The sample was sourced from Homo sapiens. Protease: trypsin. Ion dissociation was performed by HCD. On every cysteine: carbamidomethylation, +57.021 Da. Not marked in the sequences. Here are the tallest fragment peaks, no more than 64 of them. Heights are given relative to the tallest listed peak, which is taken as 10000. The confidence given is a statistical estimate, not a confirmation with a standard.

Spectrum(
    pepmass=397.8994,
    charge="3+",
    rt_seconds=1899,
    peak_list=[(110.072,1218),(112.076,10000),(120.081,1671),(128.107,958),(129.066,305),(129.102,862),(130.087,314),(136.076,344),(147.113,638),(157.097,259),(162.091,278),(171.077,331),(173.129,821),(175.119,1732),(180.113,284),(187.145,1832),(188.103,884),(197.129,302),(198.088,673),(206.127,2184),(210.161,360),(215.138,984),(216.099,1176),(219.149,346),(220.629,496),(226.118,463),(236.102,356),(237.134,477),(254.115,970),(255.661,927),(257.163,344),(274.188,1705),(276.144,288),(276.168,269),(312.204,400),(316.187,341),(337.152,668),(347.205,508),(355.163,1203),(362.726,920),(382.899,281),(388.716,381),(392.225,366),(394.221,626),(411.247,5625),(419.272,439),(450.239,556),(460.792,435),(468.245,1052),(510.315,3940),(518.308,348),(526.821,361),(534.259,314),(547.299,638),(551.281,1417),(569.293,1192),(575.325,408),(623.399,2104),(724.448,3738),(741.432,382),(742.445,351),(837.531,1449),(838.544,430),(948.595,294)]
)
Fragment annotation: 175.12 = y1 +R, 274.19 = y2 +V, 411.25 = y3 +H, 206.13 = y3^2, 510.32 = y4 +V, 255.66 = y4^2, 623.40 = y5 +L, 312.20 = y5^2, 724.45 = y6 +T, 362.73 = y6^2, 837.53 = y7 +L, 419.27 = y7^2, 254.12 = b2 +(ac)-PN, 355.16 = b3 +T, 468.25 = b4 +L, 569.29 = b5 +T, 257.16 = y2-17, 394.22 = y3-17, 460.79 = y8-18^2, 236.10 = b2-18, 337.15 = b3-18, 450.24 = b4-18, 551.28 = b5-18, 112.08 = a1, 226.12 = a2, 392.23 = precursor-17^3, 187.15 = internal-TL-28, 188.10 = internal-NT-28, 197.13 = internal-TL-18, 198.09 = internal-NT-18, 215.14 = internal-TL, 216.10 = internal-NT, 237.13 = internal-VH, 316.19 = internal-TLT, 110.07 = H immonium
Possible peptides:
1. (ac)-PNTLTLVHVR | near certain
Calculated monoisotopic mass: 1190.6772 Da
Precursor mass error: -0.7 ppm
Intensity explained: 80%
Bonds covered: 8 of 9
Protein match: Nuclear pore complex protein Nup155 (NUP155, O75694)
Residues: 382-391
Taxon: Homo sapiens
Precursor neutral mass: 1190.676 Da
Order not shown by the fragments: P1-N2